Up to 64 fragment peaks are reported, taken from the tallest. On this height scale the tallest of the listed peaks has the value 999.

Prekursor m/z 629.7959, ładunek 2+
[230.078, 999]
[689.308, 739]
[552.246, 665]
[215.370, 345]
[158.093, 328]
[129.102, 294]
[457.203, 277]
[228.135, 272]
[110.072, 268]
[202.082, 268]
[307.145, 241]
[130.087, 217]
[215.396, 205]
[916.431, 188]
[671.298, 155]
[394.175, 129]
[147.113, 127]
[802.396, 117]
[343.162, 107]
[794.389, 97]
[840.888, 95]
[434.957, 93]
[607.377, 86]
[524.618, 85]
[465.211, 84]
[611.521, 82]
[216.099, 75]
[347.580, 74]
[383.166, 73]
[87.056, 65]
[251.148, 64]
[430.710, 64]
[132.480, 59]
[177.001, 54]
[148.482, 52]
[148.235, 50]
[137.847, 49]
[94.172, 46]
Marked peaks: 147.113 (y1) | 307.145 (y2) | 394.175 (y3) | 465.211 (y4) | 552.246 (y5) | 689.308 (y6) | 802.396 (y7) | 916.431 (y8) | 230.078 (b2) | 343.162 (b3) | 457.203 (b4) | 794.389 (b7) | 129.102 (y1-18) | 130.087 (y1-17) | 671.298 (y6-18) | 87.056 (a1) | 202.082 (a2) | 228.135 (internal LN) | 251.148 (internal IH) | 383.166 (internal HSAS) | 110.072 (imm H)
Sequences that fit:
#1 [+57.0215]-GDLNIHSASC[+57.0215]K [75%]
#2 another sequence or form [25%]
Precursor neutral mass: 1257.577 Da

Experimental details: Species: Mus musculus. The study asks whether intra-articular senolytic treatment (UBX0101, a p53/MDM2 interaction inhibitor) changes oxidative post-translational modifications (advanced glycation and lipoxidation end products) and protein abundance in knee joint cartilage of young and aged mice with surgically induced osteoarthritis. Young (10 week) and aged (19 month) male mice received anterior cruciate ligament transection and then vehicle or UBX0101 injections, and cartilage proteins were analysed by label-free proteomics. Protein cleavage by trypsin. Mass spectrometer used: Q Exactive HF.